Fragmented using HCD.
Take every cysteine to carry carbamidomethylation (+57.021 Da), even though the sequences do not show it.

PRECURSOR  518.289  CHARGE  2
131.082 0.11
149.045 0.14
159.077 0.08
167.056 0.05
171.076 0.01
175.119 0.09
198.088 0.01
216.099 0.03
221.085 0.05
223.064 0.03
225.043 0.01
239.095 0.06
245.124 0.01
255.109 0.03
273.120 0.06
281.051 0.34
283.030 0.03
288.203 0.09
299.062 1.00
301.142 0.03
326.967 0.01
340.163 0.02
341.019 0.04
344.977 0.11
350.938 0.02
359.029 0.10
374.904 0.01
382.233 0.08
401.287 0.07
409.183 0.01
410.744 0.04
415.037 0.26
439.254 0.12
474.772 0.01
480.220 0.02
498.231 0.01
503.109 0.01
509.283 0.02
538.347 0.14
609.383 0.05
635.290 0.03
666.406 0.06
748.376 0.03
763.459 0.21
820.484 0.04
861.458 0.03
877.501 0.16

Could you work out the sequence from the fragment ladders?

Precursor neutral mass is 1034.563 Da (m/z 518.289, charge state 2+).

y ladder, read from the C-terminal end, beginning with water plus a proton (19.018):
y1 175.119: +156.101 = R
y2 288.203: +113.084 = L/I
y3 401.287: +113.084 = L/I
y4 538.347: +137.060 = H
y5 609.383: +71.036 = A
y6 666.406: +57.023 = G
y7 763.459: +97.053 = P
y8 820.484: +57.025 = G
y9 877.501: +57.017 = G
What is left from the last y ion to MH+: 158.07 = possibly A + S, or G + T

b ions in order from the N-terminus, measured from a proton (1.007):
b2 159.077: +158.070 = possibly A + S, or G + T
b3 216.099: +57.022 = G
b4 273.120: +57.021 = G
b ion 498.231: +225.111 = possibly P + Q
b ion 635.290: +137.059 = H
b ion 748.376: +113.086 = L/I
b ion 861.458: +113.082 = L/I
(MH+ - H2O) less the final b ion: 156.10 = R

Sequence with mass gaps: [158.070 Da]GGPGAHLLR. Read L as L or I.

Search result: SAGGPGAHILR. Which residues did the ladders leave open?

- SA: calculated 158.069, observed 158.070
The whole peptide comes to 1034.562 Da, against 1034.563 measured.

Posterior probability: 0.99
Explained peaks:
763.46  y7
877.50  y9
538.35  y4
439.25  y9++
131.08  a2
175.12  y1
288.20  y2
159.08  b2
382.23  y7++
401.29  y3
273.12  b4
666.41  y6
609.38  y5
410.74  y8++
820.48  y8
861.46  b10
635.29  b8
255.11  b4-H2O
216.10  b3
748.38  b9
480.22  b7-H2O
509.28  p-H2O++
409.18  b6-H2O
245.12  a4
198.09  b3-H2O
498.23  b7
474.77  y10++